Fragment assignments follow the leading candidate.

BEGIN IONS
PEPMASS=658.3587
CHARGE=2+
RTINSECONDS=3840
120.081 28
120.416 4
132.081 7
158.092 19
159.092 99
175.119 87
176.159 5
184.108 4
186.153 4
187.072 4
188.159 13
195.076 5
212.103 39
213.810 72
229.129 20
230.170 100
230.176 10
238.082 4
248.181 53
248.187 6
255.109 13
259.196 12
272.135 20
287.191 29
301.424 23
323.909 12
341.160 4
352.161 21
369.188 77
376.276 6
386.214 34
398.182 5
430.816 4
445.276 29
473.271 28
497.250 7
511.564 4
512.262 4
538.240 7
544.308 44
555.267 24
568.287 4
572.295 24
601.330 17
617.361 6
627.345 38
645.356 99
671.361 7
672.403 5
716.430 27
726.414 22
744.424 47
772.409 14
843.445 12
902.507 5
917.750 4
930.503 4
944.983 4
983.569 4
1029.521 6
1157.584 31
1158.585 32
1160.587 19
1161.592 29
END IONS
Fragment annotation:
y1-NH3	158.092
W immonium	159.092
y1	175.119
int PN-CO	184.108
int PN	212.103
tag ion	230.170
a1	259.196
y2-NH3	272.135
b1	287.191
y3-NH3	369.188
y3	386.214
int WPN	398.182
a2	445.276
b2	473.271
int VWPN	497.250
b3	544.308
y4-NH3	555.267
y4	572.295
a4	617.361
b4-H2O	627.345
b4	645.356
y5	671.361
a5	716.430
b5-H2O	726.414
b5	744.424
y6	772.409
y7	843.445
a6	902.507
b6	930.503
y8	1029.521
Putative peptide: (tmt)-GWATVWPNR, 99%
Elemental formula: C59[13C]4H91N16[15N]O14; Calculated mass: 1314.7036 Da; Matched intensity: 67%; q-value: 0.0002; Source protein: Large ribosomal subunit protein uL18m (Mrpl18, Q9CQL5); Taxon: Mus musculus; Observed mass: 1314.703 Da

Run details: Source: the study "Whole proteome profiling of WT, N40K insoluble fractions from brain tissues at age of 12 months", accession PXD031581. Derived from Mus musculus. Sample conditions: run type: fraction series; material: hippocampus; time: 12 months of age; extract: RIPA-insoluble fraction (8 M urea, 2% SDS); tmt mix: wild type and N40K transgenic; fraction: 28. Cleavage enzyme: trypsin. Precursors were fragmented using HCD; instrument: Q Exactive HF.